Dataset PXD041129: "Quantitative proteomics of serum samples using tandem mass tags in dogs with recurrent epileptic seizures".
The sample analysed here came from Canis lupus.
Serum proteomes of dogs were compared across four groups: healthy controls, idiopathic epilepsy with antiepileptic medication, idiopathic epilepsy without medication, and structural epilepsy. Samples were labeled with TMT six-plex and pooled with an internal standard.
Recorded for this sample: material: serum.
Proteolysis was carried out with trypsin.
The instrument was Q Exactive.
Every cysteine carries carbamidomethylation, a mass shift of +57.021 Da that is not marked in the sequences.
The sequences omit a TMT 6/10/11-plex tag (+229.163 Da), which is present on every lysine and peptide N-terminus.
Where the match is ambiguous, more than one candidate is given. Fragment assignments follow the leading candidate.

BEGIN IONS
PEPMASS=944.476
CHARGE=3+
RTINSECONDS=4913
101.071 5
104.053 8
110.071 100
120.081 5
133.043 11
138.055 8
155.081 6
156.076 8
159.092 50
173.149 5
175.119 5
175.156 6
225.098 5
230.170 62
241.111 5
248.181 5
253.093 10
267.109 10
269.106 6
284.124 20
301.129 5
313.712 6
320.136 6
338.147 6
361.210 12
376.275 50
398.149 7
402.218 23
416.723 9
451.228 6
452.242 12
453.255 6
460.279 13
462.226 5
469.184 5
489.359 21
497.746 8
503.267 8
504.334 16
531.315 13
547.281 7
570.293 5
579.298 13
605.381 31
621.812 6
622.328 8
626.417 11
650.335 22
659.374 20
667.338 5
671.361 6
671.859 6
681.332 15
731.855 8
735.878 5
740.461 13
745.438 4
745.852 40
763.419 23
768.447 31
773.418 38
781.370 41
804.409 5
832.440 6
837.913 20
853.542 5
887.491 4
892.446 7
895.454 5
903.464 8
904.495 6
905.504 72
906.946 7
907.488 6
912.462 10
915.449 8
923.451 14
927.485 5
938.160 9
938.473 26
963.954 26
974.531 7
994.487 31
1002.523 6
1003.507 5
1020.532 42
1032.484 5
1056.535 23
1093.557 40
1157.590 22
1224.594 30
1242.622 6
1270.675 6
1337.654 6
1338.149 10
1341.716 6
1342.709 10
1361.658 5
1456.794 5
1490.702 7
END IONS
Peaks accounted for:
ion	m/z
y1	376.275
y2	504.334
y3	605.381
y4	768.447
y5	905.504
y5^2+	453.255
y6	1020.532
y7	1157.590
y7^2+	579.298
y8	1270.675
y9	1341.716
y9^2+	671.361
y10^2+	735.878
y11^2+	804.409
b2	402.218
b3	503.267
b4	650.335
b5	763.419
b6	923.451
b7	994.487
b8	1093.557
b9	1224.594
b10	1361.658
b10^2+	681.332
b11	1490.702
b11^2+	745.852
b12^2+	781.370
b13^2+	837.913
b15^2+	963.954
b16^2+	1032.484
y5-H2O	887.491
y6-H2O	1002.523
y6-NH3	1003.507
y7-H2O^2+	570.293
a6	895.454
p-H2O^3+	938.473
internal HN(+0.98)-CO	225.098
internal MH-CO	241.111
internal HN(+0.98)	253.093
internal HE	267.109
internal MH	269.106
internal HY	301.129
internal HEA-H2O	320.136
internal HEA	338.147
internal MHE	398.149
internal HEAL	451.228
internal MHEA	469.184
Q immonium	101.071
M immonium	104.053
H immonium	110.071
F immonium	120.081
C(cam) immonium	133.043
whole tag	230.170
y9^2+ M+1	671.859
y9 M+1	1342.709
Call: GDTFICAVMHEALHN(+0.98)HYTQK
Estimated confidence: 99%
PTMs: deamidation on N15; Theoretical neutral mass: 2830.3937 Da; Backbone bonds with an ion: 18 of 19; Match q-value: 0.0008; Order not fixed by the main ion series: G1-D2